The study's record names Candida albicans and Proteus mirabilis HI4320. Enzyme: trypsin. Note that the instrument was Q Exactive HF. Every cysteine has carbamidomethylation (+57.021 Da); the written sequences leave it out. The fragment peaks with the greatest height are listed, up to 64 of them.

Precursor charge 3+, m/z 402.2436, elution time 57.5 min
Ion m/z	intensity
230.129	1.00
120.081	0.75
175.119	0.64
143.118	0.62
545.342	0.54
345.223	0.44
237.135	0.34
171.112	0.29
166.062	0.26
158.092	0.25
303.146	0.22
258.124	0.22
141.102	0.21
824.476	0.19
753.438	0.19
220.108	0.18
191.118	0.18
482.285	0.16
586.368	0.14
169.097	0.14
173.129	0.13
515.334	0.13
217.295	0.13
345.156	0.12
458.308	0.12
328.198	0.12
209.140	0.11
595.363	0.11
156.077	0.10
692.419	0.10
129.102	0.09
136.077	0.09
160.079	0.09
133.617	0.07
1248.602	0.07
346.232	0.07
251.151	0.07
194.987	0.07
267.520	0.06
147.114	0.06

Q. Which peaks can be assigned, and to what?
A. y1 +R = 175.119, y3 +IG = 345.223, y4 +H = 482.285, y5 +L = 595.363, y7 +GT = 753.438, y8 +A = 824.476, b2 +AV = 171.112, y1-NH3 = 158.092, y3-NH3 = 328.198, a2 = 143.118

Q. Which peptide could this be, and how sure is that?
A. AVLPAGTLHIGR, 99%

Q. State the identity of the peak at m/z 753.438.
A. The signal at m/z 753.438 corresponds to y7, namely the last 7 residues (GTLHIGR), charge 1+.

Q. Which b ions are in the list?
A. b2.